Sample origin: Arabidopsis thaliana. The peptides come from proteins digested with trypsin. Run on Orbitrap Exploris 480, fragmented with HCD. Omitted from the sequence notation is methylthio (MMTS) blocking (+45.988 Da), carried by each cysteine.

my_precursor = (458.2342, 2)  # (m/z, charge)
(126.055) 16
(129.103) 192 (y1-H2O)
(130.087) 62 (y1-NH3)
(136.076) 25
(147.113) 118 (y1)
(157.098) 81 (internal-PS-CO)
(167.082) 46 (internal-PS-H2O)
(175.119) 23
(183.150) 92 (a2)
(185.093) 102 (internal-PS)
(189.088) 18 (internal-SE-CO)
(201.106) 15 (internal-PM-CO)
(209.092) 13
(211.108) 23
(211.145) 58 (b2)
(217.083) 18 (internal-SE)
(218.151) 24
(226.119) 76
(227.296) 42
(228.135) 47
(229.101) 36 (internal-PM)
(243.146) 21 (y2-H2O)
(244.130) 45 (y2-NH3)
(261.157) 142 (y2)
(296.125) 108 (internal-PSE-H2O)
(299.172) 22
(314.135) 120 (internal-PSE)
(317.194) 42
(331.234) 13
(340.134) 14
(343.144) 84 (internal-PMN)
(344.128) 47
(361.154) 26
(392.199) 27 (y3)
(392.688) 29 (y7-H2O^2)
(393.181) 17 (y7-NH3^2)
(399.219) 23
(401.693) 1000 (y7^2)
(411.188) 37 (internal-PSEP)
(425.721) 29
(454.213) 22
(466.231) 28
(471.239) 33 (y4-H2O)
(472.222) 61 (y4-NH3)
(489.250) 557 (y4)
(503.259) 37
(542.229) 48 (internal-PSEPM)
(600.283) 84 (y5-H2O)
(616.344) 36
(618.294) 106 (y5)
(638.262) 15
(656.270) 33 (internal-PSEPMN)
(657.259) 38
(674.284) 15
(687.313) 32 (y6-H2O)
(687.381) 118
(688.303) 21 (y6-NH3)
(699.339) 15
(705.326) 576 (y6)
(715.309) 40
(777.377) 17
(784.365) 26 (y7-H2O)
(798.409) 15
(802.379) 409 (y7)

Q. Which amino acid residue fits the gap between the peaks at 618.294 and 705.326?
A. Gap of 87.032 observed, consistent with residue mass 87.032 for serine (S).

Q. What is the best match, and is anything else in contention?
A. IPSEPMNK
Confidence: confident

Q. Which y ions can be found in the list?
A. y1, y2, y3, y4, y5, y6 and y7.

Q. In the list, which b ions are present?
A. b2.